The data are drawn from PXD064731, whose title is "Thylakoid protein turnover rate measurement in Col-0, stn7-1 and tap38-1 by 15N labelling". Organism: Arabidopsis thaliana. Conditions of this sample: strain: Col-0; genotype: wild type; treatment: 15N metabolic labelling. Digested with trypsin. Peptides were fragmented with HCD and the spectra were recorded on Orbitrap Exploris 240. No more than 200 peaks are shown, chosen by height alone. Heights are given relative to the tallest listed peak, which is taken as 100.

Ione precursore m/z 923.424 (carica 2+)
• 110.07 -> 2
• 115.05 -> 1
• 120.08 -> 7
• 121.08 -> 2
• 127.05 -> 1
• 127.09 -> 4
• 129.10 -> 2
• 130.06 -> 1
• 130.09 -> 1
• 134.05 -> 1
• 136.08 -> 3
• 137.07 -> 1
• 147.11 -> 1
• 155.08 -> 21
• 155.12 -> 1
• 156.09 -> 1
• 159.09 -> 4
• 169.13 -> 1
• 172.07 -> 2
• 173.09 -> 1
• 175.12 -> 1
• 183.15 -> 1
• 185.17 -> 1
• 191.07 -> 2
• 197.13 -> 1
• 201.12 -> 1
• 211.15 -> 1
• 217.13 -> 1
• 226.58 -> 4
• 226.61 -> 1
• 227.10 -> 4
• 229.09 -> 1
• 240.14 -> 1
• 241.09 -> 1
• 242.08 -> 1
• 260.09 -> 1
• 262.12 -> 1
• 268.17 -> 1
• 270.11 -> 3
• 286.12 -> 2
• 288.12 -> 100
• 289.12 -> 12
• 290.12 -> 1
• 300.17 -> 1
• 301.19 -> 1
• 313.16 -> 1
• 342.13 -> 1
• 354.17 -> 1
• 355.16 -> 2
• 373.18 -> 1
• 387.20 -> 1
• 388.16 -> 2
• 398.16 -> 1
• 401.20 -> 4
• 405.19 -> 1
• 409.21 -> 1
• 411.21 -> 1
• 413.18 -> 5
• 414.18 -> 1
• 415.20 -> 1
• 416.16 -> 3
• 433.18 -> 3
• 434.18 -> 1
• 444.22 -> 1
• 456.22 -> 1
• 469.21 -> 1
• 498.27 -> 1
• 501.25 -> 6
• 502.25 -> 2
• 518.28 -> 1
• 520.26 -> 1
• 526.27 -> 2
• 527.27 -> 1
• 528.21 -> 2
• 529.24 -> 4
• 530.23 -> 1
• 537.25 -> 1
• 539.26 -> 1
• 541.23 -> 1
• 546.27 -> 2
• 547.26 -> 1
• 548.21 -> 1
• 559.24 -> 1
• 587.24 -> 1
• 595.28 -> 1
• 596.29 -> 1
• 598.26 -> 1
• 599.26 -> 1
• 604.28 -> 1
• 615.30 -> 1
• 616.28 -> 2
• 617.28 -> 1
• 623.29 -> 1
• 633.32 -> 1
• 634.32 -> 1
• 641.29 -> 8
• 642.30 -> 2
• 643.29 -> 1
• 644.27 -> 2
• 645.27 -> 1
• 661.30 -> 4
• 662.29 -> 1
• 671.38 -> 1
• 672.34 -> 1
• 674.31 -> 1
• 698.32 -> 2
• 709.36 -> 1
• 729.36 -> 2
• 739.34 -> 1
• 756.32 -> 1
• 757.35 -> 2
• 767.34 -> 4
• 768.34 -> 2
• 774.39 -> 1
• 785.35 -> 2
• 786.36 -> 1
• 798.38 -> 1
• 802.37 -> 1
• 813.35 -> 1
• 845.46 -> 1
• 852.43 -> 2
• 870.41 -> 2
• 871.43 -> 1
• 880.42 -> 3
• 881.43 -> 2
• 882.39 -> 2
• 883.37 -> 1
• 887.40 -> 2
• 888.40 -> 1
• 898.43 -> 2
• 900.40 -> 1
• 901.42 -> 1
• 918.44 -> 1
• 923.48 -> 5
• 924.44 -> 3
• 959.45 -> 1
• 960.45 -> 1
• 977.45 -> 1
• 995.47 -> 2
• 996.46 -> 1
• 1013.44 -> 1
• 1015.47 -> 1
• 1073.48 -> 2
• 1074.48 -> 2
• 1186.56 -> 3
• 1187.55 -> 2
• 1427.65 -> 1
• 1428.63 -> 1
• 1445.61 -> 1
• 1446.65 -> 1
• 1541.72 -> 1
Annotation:
y1: 134.05
y2: 191.07
y3: 288.12
y4: 401.20
y9: 959.45
b2: 115.05
b3: 172.07
b4: 286.12
b5: 433.18
b6: 546.27
b7: 661.30
b9: 887.40
b10: 1073.48
b11: 1186.56
y3-H2O: 270.11
b5-NH3: 416.16
b6-NH3: 529.24
b7-H2O: 643.29
b7-NH3: 644.27
a5: 405.19
a6: 518.28
internal PG-CO: 127.09
internal PG: 155.08
internal LP-CO: 183.15
internal SL: 201.12
internal LP: 211.15
internal PE: 227.10
internal GGN: 229.09
internal DGS-H2O: 242.08
internal DGS: 260.09
internal NF: 262.12
internal LPG: 268.17
internal WL: 300.17
internal DPE: 342.13
internal PEW: 413.18
internal PEWL: 526.27
internal DPEW: 528.21
internal PEWLD: 641.29
internal PEWLDG: 698.32
imm F: 120.08
imm W: 159.09
internal PG M+1: 156.09
y3 M+1: 289.12
internal PEWL M+1: 527.27
internal PEWLD M+1: 642.30
b7-NH3 M+1: 645.27
b7 M+1: 662.29
b9 M+1: 888.40
y9 M+1: 960.45
b10 M+1: 1074.48
Putative peptide: GGGNFLDPEWLDGSLPGD - confident
Elemental formula: C82H116N20O29 | Monoisotopic mass: 1844.8217 Da | Explained intensity: 64% | Backbone bonds with an ion: 13 of 17 | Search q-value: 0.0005 | Neutral mass: 1844.833 Da | Specificity: one end was not made by the enzyme | Residues the ladder does not order: P8-E9, D12-S14